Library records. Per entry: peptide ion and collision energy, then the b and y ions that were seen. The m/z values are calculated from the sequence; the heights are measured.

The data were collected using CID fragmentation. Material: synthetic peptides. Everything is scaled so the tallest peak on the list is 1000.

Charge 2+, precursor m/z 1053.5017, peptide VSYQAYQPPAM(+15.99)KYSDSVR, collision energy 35
[350.171,3] <b3+>
[361.219,68] <y3+>
[476.246,8] <y4+>
[478.230,15] <b4+>
[536.758,1] <y9++>
[549.267,44] <b5+>
[563.278,25] <y5+>
[585.285,9] <y10++>
[633.811,49] <y11++>
[690.834,1] <b12++>
[697.840,5] <y12++>
[712.330,51] <b6+>
[726.342,46] <y6+>
[779.372,19] <y13++>
[840.389,123] <b7+>
[854.437,30] <y7+>
[873.396,1] <b15++>
[878.920,22] <y15++>
[937.441,23] <b8+>
[960.451,45] <y16++>
[966.446,5] <b17++>
[1001.472,22] <y8+>
[1003.967,12] <y17++>
[1034.494,5] <b9+>
[1072.509,14] <y9+>
[1105.531,31] <b10+>
[1169.562,51] <y10+>
[1252.567,7] <b11+>
[1266.615,1000] <y11+>
[1380.662,5] <b12+>
[1394.673,80] <y12+>
[1543.725,14] <b13+>
[1557.737,55] <y13+>
[1628.774,24] <y14+>
[1630.757,6] <b14+>
[1745.784,55] <b15+>
[1756.832,1] <y15+>
[1832.816,1] <b16+>
[1919.896,1] <y16+>
[1931.884,9] <b17+>

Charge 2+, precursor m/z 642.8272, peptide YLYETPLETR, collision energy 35
[276.167,75] <y2+>
[277.155,342] <b2+>
[308.177,3] <y5++>
[358.701,18] <y6++>
[405.209,29] <y3+>
[423.222,2] <y7++>
[440.218,134] <b3+>
[504.753,227] <y8++>
[518.293,18] <y4+>
[561.295,30] <y9++>
[569.261,182] <b4+>
[615.346,723] <y5+>
[670.308,170] <b5+>
[716.394,564] <y6+>
[767.361,6] <b6+>
[845.436,377] <y7+>
[880.445,16] <b7+>
[1008.500,1000] <y8+>
[1009.488,344] <b8+>
[1110.535,8] <b9+>
[1121.584,14] <y9+>

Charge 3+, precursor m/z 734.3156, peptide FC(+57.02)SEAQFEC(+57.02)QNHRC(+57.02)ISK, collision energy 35
[234.145,2] <y2+>
[254.133,1] <y4++>
[308.106,67] <b2+>
[332.184,1] <y5++>
[347.229,1] <y3+>
[395.138,10] <b3+>
[400.713,1] <y6++>
[507.260,7] <y4+>
[521.764,3] <y8++>
[524.181,7] <b4+>
[595.218,4] <b5+>
[601.779,31] <y9++>
[663.361,6] <y5+>
[666.301,26] <y10++>
[723.277,12] <b6+>
[739.835,16] <y11++>
[769.793,2] <b12++>
[800.420,3] <y6+>
[803.864,91] <y12++>
[839.383,132] <y13++>
[870.345,5] <b7+>
[903.904,107] <y14++>
[914.463,4] <y7+>
[927.859,4] <b14++>
[947.420,1000] <y15++>
[999.388,4] <b8+>
[1027.435,71] <y16++>
[1027.917,71] <b16++>
[1202.552,1] <y9+>

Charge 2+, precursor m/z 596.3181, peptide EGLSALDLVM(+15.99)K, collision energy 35
[187.071,44] <b2+>
[294.148,293] <y2+>
[300.155,63] <b3+>
[311.167,5] <y5++>
[367.709,5] <y6++>
[387.187,64] <b4+>
[393.217,287] <y3+>
[403.228,5] <y7++>
[446.744,73] <y8++>
[458.225,95] <b5+>
[503.286,108] <y9++>
[506.301,294] <y4+>
[531.797,12] <y10++>
[571.309,128] <b6+>
[621.328,1000] <y5+>
[686.336,67] <b7+>
[734.412,903] <y6+>
[799.420,65] <b8+>
[805.449,408] <y7+>
[892.481,486] <y8+>
[898.488,85] <b9+>
[1005.565,21] <y9+>
[1045.523,88] <b10+>
[1062.586,8] <y10+>

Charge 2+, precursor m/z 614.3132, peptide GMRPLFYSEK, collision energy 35
[189.069,22] <b2+>
[276.155,71] <y2+>
[278.157,6] <b5++>
[337.163,24] <y5++>
[345.170,304] <b3+>
[363.187,285] <y3+>
[433.223,54] <b7++>
[442.223,36] <b4+>
[442.232,36] <y7++>
[476.739,121] <b8++>
[520.282,62] <y8++>
[526.251,287] <y4+>
[541.260,70] <b9++>
[555.307,207] <b5+>
[585.802,276] <y9++>
[673.319,160] <y5+>
[702.376,518] <b6+>
[786.403,41] <y6+>
[865.439,739] <b7+>
[883.456,558] <y7+>
[952.471,406] <b8+>
[1039.557,60] <y8+>
[1081.514,1000] <b9+>

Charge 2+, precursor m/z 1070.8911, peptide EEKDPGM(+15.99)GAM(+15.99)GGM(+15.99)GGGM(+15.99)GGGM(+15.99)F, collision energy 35
[313.122,20] <y2+>
[370.143,56] <y3+>
[387.187,26] <b3+>
[427.165,24] <y4+>
[484.186,721] <y5+>
[502.214,352] <b4+>
[568.223,9] <b11++>
[599.267,14] <b5+>
[631.221,65] <y6+>
[656.289,45] <b6+>
[670.252,27] <b13++>
[688.243,141] <y7+>
[727.273,38] <b15++>
[745.264,119] <y8+>
[802.286,345] <y9+>
[803.324,209] <b7+>
[857.812,32] <b18++>
[860.345,62] <b8+>
[886.323,100] <b19++>
[914.834,185] <b20++>
[931.383,177] <b9+>
[941.848,269] <y20++>
[949.321,123] <y10+>
[988.352,459] <b21++>
[1006.370,583] <y21++>
[1063.364,50] <y12+>
[1078.418,43] <b10+>
[1135.439,43] <b11+>
[1192.461,65] <b12+>
[1210.400,461] <y13+>
[1281.437,81] <y14+>
[1338.458,547] <y15+>
[1339.496,267] <b13+>
[1396.518,35] <b14+>
[1485.494,79] <y16+>
[1542.515,19] <y17+>
[1639.568,1000] <y18+>
[1657.596,111] <b17+>
[1714.618,23] <b18+>
[1754.595,198] <y19+>